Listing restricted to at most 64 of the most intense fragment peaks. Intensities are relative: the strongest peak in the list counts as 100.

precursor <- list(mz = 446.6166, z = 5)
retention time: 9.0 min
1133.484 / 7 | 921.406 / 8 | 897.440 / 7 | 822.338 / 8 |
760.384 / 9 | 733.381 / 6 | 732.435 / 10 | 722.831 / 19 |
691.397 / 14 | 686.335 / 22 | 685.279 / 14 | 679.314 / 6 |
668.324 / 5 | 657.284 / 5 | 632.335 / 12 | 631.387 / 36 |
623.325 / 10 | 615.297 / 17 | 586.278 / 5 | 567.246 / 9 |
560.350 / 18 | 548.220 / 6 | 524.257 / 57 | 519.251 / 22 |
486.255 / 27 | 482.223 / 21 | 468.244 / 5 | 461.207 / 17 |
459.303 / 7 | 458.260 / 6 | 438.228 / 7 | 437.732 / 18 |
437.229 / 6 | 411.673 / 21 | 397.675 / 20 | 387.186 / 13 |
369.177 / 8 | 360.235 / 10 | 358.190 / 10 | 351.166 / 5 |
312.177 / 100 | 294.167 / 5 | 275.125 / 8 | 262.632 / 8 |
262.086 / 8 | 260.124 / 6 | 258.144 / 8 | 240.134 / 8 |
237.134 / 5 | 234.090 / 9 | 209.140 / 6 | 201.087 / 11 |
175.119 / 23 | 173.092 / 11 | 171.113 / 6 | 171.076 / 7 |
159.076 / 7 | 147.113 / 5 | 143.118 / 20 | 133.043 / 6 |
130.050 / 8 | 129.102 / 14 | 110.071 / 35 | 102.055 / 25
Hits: {"KEEVEAVSGEHHHHVPDHR": 0.99}
Modifications: none
Error: -0.2 ppm
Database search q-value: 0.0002
Source protein: Sarcoplasmic reticulum histidine-rich calcium-binding protein (HRC, P23327)
Position in protein: 326-344
Observed mass: 2228.047 Da
Fragment assignments:
312.177  y2
524.257  y4
110.071  imm. H
486.255  b4
102.055  imm. E
175.119  y1
686.335  b6
482.223  y12+++
143.118  AV-CO internal
722.831  y12++
615.297  b5
387.186  b3
173.092  EA-CO internal
201.087  EA internal
623.325  y5
760.384  y6
258.144  b2
275.125  HH internal
369.177  b3-H2O
262.632  y4++
240.134  b2-H2O
897.440  y7
171.113  AV internal
458.260  a4
209.140  HV-CO internal
679.314  y11++
237.134  HV internal
586.278  y9++
294.167  y2-H2O
468.244  b4-H2O
668.324  b6-H2O

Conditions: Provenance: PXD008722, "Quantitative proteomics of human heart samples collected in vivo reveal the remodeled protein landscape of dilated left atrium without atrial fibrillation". The sample is from Homo sapiens. Conditions of this sample: material: right atrium biopsy; clinical group: mitral valve regurgitation; fraction: 11. The proteins had been digested by trypsin. Precursors were fragmented using HCD; instrument: Q Exactive.